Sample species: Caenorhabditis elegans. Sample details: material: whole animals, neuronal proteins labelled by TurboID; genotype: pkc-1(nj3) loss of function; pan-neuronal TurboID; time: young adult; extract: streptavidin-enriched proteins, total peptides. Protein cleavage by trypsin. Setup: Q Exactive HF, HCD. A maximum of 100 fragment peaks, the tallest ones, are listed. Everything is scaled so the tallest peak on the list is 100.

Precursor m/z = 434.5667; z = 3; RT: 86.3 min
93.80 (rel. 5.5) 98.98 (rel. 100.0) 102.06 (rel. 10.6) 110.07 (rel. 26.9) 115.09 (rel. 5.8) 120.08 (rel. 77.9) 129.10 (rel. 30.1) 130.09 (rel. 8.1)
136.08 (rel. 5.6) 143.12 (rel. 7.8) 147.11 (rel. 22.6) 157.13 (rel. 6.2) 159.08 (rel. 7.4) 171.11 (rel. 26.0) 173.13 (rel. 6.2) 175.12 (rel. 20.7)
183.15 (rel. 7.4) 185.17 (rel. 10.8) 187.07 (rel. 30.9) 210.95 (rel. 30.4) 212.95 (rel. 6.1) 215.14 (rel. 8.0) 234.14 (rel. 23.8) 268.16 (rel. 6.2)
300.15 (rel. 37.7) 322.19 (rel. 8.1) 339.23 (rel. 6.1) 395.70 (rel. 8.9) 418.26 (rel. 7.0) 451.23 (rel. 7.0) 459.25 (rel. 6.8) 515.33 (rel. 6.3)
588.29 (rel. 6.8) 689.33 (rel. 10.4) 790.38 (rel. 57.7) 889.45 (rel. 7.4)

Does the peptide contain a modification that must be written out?
Modifications to report: none.

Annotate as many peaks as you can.
175.12 (y1), 322.19 (y2), 459.25 (y3), 588.29 (y4), 689.33 (y5), 790.38 (y6), 395.70 (y6²⁺), 889.45 (y7), 171.11 (b2), 300.15 (b3), 143.12 (a2), 159.08 (internal GE-CO), 187.07 (internal GE), 102.06 (E immonium), 110.07 (H immonium), 120.08 (F immonium)

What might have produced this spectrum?
LGELVTTEHFR (confidence 99%)

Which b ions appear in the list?
b2 and b3.

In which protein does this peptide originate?
Protein MAK10 homolog (natc-1, O17003), residues 27 to 37.

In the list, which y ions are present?
y1, y2, y3, y4, y5, y6 and y7.

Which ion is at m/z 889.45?
m/z 889.45 is labelled y7, which refers to the last 7 residues (VTTEHFR), charge 1+.